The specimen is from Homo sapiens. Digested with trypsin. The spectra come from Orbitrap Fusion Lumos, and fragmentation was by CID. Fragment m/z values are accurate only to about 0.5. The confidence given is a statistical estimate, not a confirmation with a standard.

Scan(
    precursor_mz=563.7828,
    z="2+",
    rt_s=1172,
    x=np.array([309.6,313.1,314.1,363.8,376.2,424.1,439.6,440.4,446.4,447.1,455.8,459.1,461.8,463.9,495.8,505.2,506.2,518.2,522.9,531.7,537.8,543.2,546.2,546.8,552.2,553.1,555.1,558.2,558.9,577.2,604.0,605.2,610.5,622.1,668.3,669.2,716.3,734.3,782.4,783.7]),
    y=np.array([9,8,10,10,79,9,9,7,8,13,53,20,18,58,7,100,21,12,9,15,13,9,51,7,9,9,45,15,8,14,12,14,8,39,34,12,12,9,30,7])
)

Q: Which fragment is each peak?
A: 376.2 -> y1, 455.8 -> y5^2, 459.1 -> b4, 505.2 -> y2, 506.2 -> y2+i, 555.1 -> prec-18^2, 605.2 -> b5-17, 622.1 -> b5, 668.3 -> y3, 669.2 -> y3+i, 782.4 -> y4

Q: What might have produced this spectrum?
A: TDQNYEK(tmt)
Assignment confidence: 0.99

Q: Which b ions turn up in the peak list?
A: b4 and b5.

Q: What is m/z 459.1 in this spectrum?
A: m/z 459.1 is b4: the first 4 residues (TDQN), charge 1+.

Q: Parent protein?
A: Leucine--tRNA ligase, cytoplasmic (LARS1, Q9P2J5), residues 808 to 814.